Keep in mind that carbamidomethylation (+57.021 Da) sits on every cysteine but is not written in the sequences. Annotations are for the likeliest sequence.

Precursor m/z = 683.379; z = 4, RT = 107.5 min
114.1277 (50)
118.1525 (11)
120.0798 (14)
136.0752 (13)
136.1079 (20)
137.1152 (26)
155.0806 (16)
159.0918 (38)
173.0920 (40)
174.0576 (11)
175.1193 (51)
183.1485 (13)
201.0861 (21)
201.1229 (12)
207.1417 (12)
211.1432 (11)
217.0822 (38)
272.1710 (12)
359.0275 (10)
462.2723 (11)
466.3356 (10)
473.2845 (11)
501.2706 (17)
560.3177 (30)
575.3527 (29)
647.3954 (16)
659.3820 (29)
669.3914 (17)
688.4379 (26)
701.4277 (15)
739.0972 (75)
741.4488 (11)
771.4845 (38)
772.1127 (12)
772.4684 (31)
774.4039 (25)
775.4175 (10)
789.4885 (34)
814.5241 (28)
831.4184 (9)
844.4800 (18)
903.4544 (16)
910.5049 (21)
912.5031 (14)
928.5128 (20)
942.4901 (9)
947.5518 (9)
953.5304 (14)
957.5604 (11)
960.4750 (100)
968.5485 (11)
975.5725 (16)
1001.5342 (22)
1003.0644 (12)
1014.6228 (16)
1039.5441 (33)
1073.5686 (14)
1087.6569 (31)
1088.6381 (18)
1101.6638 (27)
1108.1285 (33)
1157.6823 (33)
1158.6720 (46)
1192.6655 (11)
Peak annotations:
ion	m/z
a2	173.0920
y1	175.1193
b2	201.0861
y6^3	272.1710
int. PIVK[Dimethyl]	466.3356
y5	701.4277
y19^3	739.0972
y20^3	772.1127
y6	814.5241
y16^2	953.5304
y17^2	1003.0644
y8	1014.6228
y9	1101.6638
y19^2	1108.1285
y20^2	1157.6823
Assignment: AESEVPIVK[Dimethyl]TSSMEISSILQELK[Dimethyl]R
Reliability: 0.40
Measured neutral mass: 2729.487 Da

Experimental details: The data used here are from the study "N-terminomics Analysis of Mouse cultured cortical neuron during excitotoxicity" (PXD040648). Species sampled: Mus musculus. Conditions of this sample: strain: C57BL/6; material: primary cortical neurons (embryonic, 7 days in vitro); medium: neurobasal medium with B27; extract: N-terminal peptide enrichment (TAILS); fraction: fraction 2. Digested with trypsin. Which instrument and fragmentation? LTQ Orbitrap and HCD.